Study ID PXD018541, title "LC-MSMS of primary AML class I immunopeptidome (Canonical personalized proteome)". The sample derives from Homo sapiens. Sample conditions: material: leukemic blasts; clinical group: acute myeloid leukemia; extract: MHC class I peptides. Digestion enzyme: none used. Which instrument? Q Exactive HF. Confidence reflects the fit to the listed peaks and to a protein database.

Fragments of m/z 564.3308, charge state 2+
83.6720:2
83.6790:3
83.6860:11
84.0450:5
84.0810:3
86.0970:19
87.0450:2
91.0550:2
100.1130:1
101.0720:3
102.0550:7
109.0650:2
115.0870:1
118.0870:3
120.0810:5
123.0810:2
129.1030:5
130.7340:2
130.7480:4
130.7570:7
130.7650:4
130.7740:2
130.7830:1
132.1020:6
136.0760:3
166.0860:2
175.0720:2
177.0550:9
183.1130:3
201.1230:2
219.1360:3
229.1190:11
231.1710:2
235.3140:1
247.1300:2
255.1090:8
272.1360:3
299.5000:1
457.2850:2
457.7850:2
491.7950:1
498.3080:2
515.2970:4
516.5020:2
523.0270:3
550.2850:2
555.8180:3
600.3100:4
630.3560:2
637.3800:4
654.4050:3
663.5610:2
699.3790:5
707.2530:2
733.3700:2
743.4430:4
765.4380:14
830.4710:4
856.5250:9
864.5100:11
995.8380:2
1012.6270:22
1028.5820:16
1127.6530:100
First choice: DRLLRQVEV (prob. 99%)
Mods: none
Formula: C48H86N16O15
Monoisotopic mass: 1126.6459 Da
Error: +1.1 ppm
Species: Homo sapiens
Assigned peaks: 1127.6530 [precursor], 1012.6270 [y8], 86.0970 [Imm-L/I], 765.4380 [b6-NH3], 229.1190 [y2-H2O], 864.5100 [b7-NH3], 856.5250 [y7], 255.1090 [b2-NH3], 102.0550 [Imm-E], 84.0450 [Imm-E-H2O], 637.3800 [b5-NH3], 743.4430 [y6], 272.1360 [b2], 118.0870 [y1], 555.8180 [precursor-NH3++], 101.0720 [Imm-Q], 654.4050 [b5], 630.3560 [y5], 498.3080 [b4], 247.1300 [y2]